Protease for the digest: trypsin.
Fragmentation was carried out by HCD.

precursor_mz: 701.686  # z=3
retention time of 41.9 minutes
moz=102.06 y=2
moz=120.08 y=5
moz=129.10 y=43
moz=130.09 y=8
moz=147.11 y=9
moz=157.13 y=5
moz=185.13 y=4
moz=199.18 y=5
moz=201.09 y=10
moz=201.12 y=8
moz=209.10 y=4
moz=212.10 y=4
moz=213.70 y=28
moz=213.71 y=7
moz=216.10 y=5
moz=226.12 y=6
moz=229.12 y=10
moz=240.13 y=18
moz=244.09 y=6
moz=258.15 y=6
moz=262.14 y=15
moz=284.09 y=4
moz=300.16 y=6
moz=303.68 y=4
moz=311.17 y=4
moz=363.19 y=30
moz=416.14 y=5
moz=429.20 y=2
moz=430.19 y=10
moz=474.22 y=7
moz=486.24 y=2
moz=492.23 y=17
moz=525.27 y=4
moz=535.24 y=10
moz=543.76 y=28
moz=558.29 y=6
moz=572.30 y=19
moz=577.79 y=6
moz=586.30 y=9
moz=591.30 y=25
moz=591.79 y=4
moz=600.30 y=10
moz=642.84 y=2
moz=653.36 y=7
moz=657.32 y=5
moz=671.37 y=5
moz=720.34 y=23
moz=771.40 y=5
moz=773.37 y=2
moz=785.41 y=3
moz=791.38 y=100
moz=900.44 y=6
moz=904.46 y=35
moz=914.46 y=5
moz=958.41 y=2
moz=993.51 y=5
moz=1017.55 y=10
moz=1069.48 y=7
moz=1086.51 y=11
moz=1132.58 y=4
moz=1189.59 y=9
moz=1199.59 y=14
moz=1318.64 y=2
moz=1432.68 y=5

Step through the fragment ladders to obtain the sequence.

For precursor m/z 701.686 and charge 3+: neutral mass 2102.036 Da.

y ladder, read from the C-terminal end, beginning with water plus a proton (19.018):
y1 147.11: +128.09 = K
y2 262.14: +115.03 = D
y3 363.19: +101.05 = T
y4 492.23: +129.04 = E
y5 591.30: +99.07 = V
y6 720.34: +129.04 = E
y7 791.38: +71.04 = A
y8 904.46: +113.08 = L/I
y9 1017.55: +113.09 = L/I
y10 1132.58: +115.03 = D
y11 1189.59: +57.01 = G
y12 1318.64: +129.05 = E
y13 1432.68: +114.04 = N
Mass difference, last y ion to MH+: 670.36 = a gap, left open

Reading from the N-terminal end, the b series starts at a proton (1.007):
b2 258.15: +257.14 = maybe E + K, or R + T; order not shown
b4 430.19: +172.04 = maybe D + G; order not shown
b5 558.29: +128.10 = K
b6 671.37: +113.08 = L/I
b7 785.41: +114.04 = N
b8 914.46: +129.05 = E
b10 1086.51: +172.05 = maybe D + G; order not shown
b11 1199.59: +113.08 = L/I

These singly charged ions give only part of the sequence: [257.14 Da][172.04 Da]KLNEGDLLAEVETDK. Mass does not tell L from I, so L stands for either.

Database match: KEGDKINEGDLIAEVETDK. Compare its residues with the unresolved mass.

- KE: calculated 257.138, observed 257.14
- GD: calculated 172.048, observed 172.04
Peptide mass: 2102.038 Da (calculated).

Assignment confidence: 99%
Peak identities: 102.06 [imm E], 129.10 [y(1)-18], 130.09 [y(1)-17], 147.11 [y(1)], 157.13 [internal-IA-28], 185.13 [internal-IA], 201.09 [internal-AE], 201.12 [internal-DL-28], 216.10 [internal-NE-28], 229.12 [internal-DL], 240.13 [b(2)-18], 244.09 [internal-NE], 258.15 [b(2)], 262.14 [y(2)], 300.16 [internal-AEV], 363.19 [y(3)], 416.14 [internal-NEGD], 429.20 [internal-AEVE], 430.19 [b(4)], 474.22 [y(4)-18], 486.24 [b(9)^2], 492.23 [y(4)], 535.24 [b(10)-17^2], 543.76 [b(10)^2], 558.29 [b(5)], 586.30 [y(11)-18^2], 591.30 [y(5)], 591.79 [b(11)-17^2], 600.30 [b(11)^2], 653.36 [b(6)-18], 671.37 [b(6)], 720.34 [y(6)], 773.37 [y(7)-18], 785.41 [b(7)], 791.38 [y(7)], 904.46 [y(8)], 914.46 [b(8)], 1017.55 [y(9)], 1069.48 [b(10)-17], 1086.51 [b(10)], 1132.58 [y(10)], 1189.59 [y(11)], 1199.59 [b(11)], 1318.64 [y(12)], 1432.68 [y(13)]
Further peaks fit a co-eluting peptide: GSLAAVAHAQSLVEAQPNVDK [z=3] - 572.30 [y(5)], 771.40 [y(7)], 900.44 [y(8)], 993.51 [b(11)]